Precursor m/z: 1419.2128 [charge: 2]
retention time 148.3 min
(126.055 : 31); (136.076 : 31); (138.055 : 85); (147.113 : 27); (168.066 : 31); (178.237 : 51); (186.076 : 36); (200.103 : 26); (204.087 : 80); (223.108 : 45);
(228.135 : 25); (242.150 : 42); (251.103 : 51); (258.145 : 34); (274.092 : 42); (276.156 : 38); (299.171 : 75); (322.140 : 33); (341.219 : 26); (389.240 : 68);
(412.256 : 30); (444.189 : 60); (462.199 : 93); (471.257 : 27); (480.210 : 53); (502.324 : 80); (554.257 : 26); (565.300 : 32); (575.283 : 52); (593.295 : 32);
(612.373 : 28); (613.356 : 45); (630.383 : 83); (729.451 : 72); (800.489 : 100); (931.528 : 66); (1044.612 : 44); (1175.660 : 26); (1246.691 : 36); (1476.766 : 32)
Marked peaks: 147.113 [y_1] | 276.156 [y_2] | 389.240 [y_3] | 502.324 [y_4] | 630.383 [y_5] | 729.451 [y_6] | 800.489 [y_7] | 931.528 [y_8] | 1044.612 [y_9] | 1175.660 [y_10] | 1246.691 [y_11] | 251.103 [b_2] | 322.140 [b_3] | 480.210 [b_5] | 593.295 [b_6] | 258.145 [y_2-H2O] | 612.373 [y_5-H2O] | 613.356 [y_5-NH3] | 462.199 [b_5-H2O] | 575.283 [b_6-H2O] | 223.108 [a_2] | 565.300 [a_6] | 200.103 [int(QA)] | 228.135 [int(NI)] | 242.150 [int(IQ)] | 299.171 [int(GIQ)] | 341.219 [int(VQL)] | 412.256 [int(AVQL)] | 136.076 [immonium Y]
ID: SYATGIQAQGGTNINDAMLMAVQLLEK (near certain, 99%)
Calculated monoisotopic mass: 2836.4099 Da
Precursor mass error: +0.4 ppm
Share of listed intensity explained: 74%
Backbone bonds with an ion: 15 of 26
Order not fixed by the main ion series: S1-Y2, T4-G5, Q7-D16

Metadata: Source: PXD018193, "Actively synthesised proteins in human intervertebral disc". Sampled organism(s): Homo sapiens. Proteins were cut into peptides with trypsin. Data were collected with HCD fragmentation on Orbitrap Fusion Lumos.